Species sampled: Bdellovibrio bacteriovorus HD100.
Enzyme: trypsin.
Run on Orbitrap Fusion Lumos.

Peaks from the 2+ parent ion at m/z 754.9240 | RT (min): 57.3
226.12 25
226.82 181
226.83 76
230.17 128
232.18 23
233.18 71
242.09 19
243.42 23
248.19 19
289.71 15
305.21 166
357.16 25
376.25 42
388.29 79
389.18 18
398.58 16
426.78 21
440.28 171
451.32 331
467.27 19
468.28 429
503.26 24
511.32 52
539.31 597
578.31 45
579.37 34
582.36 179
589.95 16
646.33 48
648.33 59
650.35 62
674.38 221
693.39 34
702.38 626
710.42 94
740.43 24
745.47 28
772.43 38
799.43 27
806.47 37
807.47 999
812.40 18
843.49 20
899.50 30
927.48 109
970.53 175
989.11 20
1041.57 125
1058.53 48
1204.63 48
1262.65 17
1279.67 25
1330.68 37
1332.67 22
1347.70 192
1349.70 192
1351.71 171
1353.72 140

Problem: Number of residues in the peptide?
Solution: 7 residues.

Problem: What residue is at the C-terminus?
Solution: Lysine (K).

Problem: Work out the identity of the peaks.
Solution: 807.47 y4, 702.38 b3, 539.31 b2, 468.28 b1, 451.32 y1, 674.38 a3, 582.36 y2, 970.53 y5, 440.28 a1, 305.21 tag ion, 1041.57 y6, 927.48 b5, 710.42 y3, 511.32 a2, 1058.53 b6, 693.39 y3-NH3, 899.50 a5, 799.43 b4, 357.16 int(PQM), 226.12 int(PQ), 389.18 int(YPQ)

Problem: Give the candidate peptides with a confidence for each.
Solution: {"[TMTpro]-YAYPQMK[TMTpro]": "99%"}